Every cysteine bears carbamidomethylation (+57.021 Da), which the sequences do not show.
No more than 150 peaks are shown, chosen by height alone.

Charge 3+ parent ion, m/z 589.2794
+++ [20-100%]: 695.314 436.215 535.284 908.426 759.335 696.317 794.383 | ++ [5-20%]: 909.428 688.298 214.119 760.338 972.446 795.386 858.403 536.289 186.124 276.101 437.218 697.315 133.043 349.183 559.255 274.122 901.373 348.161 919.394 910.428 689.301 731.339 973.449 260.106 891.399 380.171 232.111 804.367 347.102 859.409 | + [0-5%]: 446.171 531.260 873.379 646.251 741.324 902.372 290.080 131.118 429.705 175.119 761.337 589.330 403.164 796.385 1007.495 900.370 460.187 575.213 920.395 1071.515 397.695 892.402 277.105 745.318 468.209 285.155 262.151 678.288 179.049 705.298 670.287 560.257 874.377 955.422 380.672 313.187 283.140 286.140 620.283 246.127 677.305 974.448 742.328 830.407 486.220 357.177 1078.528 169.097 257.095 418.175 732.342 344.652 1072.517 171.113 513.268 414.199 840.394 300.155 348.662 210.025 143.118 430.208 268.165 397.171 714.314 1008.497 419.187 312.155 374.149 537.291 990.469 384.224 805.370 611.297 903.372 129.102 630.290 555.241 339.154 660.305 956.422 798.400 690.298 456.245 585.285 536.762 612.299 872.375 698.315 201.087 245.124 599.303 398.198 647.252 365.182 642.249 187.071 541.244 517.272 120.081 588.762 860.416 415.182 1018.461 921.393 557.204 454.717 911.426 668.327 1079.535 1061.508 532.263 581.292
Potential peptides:
  LCEGVEAVNVCVSSSR (0.99)
Modified residues: only the fixed ones | Error: +1.6 ppm | Explained intensity: 82% | From protein: Keratin, type II cuticular Hb3 (KRT83, P78385) | Protein's organism: Homo sapiens | Residues whose order the peaks leave open: L1-C2
Labelled peaks:
133.04,imm C(cam)
143.12,int. AV-CO
171.11,int. AV
175.12,y1
186.12,int. VN-CO
187.07,int. EG
201.09,int. EA
214.12,int. VN
232.11,int. VC-CO
245.12,y2-NH3
246.13,a2
260.11,int. VC
262.15,y2
274.12,b2
285.16,int. AVN
286.14,int. EGV
290.08,int. CE
300.16,int. VEA
313.19,int. VNV
339.15,y6-H2O++
347.10,int. CEG
348.16,y6++
348.66,y6++ iso1
349.18,y3
357.18,int. GVEA
374.15,int. NVC
384.22,int. AVNV
397.70,y7++
398.20,y7++ iso1
403.16,b3
414.20,int. EAVN
415.18,int. EGVE
419.19,y4-NH3
436.22,y4
437.22,y4 iso1
446.17,int. CEGV
454.72,y8++
460.19,b4
517.27,y5-H2O
531.26,y10-NH3++
535.28,y5
536.29,y5 iso1
537.29,y5 iso2
541.24,b5-H2O
559.26,b5
560.26,b5 iso1
660.31,a6
670.29,b6-H2O
677.31,y6-H2O
678.29,y6-NH3
688.30,b6
689.30,b6 iso1
690.30,b6 iso2
695.31,y6
696.32,y6 iso1
697.32,y6 iso2
698.32,y6 iso3
731.34,a7
732.34,a7 iso1
741.32,b7-H2O
742.33,b7-H2O iso1
759.34,b7
760.34,b7 iso1
761.34,b7 iso2
794.38,y7
795.39,y7 iso1
796.39,y7 iso2
830.41,a8
840.39,b8-H2O
858.40,b8
859.41,b8 iso1
860.42,b8 iso2
891.40,y8-NH3
892.40,y8-NH3 iso1
908.43,y8
909.43,y8 iso1
910.43,y8 iso2
911.43,y8 iso3
955.42,b9-NH3
956.42,b9-NH3 iso1
972.45,b9
973.45,b9 iso1
974.45,b9 iso2
990.47,y9-NH3
1007.50,y9
1008.50,y9 iso1
1061.51,y10-NH3
1071.52,b10
1072.52,b10 iso1
1078.53,y10
1079.54,y10 iso1

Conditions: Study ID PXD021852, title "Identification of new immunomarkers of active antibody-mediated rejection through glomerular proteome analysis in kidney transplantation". The biological material was derived from Homo sapiens. Conditions of this sample: material: laser-microdissected glomeruli from FFPE kidney allograft biopsy. Protein digestion was performed with trypsin. The peptides were measured on Orbitrap Fusion Lumos.